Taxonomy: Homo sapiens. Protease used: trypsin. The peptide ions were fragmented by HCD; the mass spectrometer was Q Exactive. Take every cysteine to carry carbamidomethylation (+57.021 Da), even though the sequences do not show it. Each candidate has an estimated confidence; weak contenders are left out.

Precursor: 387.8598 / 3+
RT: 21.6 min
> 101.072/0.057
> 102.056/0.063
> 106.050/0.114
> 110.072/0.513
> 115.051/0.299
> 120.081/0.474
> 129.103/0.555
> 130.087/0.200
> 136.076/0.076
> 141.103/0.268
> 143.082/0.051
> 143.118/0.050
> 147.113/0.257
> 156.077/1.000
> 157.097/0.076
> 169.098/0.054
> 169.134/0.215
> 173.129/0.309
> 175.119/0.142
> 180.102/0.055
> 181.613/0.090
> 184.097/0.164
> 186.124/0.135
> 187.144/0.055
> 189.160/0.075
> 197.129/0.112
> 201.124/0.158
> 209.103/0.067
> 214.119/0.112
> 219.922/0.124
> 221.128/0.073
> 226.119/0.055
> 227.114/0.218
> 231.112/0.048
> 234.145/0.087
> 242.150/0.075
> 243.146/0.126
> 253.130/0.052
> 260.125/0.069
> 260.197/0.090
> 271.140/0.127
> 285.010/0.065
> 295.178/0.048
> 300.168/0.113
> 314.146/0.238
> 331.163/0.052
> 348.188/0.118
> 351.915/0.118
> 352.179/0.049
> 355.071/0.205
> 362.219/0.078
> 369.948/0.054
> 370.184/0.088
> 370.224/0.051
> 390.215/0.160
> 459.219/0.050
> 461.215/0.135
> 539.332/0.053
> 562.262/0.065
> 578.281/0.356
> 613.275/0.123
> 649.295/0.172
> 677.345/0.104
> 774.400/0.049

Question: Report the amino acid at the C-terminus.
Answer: Histidine, symbol H.

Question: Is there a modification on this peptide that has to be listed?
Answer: Yes: a diglycine remnant of ubiquitin on K5.

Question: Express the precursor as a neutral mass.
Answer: The calculation (m/z − 1.00728) × 3 returns 1160.558 Da.

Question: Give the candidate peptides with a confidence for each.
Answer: GGVGK[GG]STFSAH
Match probability: 99%

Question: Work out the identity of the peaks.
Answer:
| m/z | ion |
|---|---|
| 156.077 | y1 |
| 227.114 | y2 |
| 314.146 | y3 |
| 461.215 | y4 |
| 231.112 | y4²⁺ |
| 562.262 | y5 |
| 649.295 | y6 |
| 115.051 | b2 |
| 214.119 | b3 |
| 271.140 | b4 |
| 209.103 | y2-H2O |
| 253.130 | b4-H2O |
| 186.124 | a3 |
| 243.146 | a4 |
| 110.072 | immonium H |
| 120.081 | immonium F |

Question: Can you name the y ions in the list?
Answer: y1, y2, y3, y4, y5 and y6.

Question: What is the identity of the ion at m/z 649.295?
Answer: The annotation at m/z 649.295 is y6, which stands for the last 6 residues (STFSAH), charge 1+.

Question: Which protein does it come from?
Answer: Cytosolic Fe-S cluster assembly factor NUBP1 (NUBP1, P53384), residues 64 to 74.

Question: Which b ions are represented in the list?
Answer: b2, b3 and b4.